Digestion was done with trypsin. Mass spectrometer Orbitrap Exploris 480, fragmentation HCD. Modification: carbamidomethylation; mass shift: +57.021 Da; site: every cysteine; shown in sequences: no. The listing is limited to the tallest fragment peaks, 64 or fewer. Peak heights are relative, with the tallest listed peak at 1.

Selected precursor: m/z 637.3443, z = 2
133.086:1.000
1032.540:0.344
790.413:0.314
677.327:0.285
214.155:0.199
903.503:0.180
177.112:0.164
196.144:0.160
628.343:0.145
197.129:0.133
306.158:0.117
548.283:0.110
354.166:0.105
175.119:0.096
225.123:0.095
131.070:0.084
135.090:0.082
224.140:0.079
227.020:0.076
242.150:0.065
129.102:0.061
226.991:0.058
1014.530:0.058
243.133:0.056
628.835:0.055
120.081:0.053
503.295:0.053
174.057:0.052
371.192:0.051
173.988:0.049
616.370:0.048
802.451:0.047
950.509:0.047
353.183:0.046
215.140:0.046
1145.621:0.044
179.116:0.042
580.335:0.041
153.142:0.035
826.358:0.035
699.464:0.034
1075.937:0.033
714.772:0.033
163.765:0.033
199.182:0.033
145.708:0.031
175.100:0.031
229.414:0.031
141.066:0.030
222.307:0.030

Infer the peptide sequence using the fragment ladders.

The precursor appears at m/z 637.3443 with charge 2+; its neutral mass is 1272.674 Da.

Reading from the C-terminal end, the y series starts at water plus a proton (19.018):
y1 175.119: +156.101 = R
y2 306.158: +131.039 = M
y4 548.283: +242.125 = possibly E + L/I, or K + N
y5 677.327: +129.044 = E
y6 790.413: +113.086 = L/I
y7 903.503: +113.090 = L/I
y8 1032.540: +129.037 = E
y9 1145.621: +113.081 = L/I
Subtracting the last y ion from MH+: 128.06 = Q

b series, reading in from the N-terminus, initial value a proton (1.007):
b2 242.150: +241.143 = possibly L/I + Q
b3 371.192: +129.042 = E

Partial sequence: QLELLE{242.125}MR. L is written for L/I.

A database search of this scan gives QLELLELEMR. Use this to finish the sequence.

242.125 = LE (calculated 242.127)
The whole peptide comes to 1272.675 Da, against 1272.674 measured.

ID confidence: secure
Peak annotations: y1 175.119 | a2 214.155 | LE-CO internal 215.140 | b2-H2O 224.140 | b2-NH3 225.123 | b2 242.150 | LE internal 243.133 | y2 306.158 | b3-H2O 353.183 | b3-NH3 354.166 | b3 371.192 | y4 548.283 | b5-NH3 580.335 | parent-H2O(2+) 628.343 | parent-NH3(2+) 628.835 | y5 677.327 | y6 790.413 | y7 903.503 | b8-H2O 950.509 | y8-H2O 1014.530 | y8 1032.540 | y9 1145.621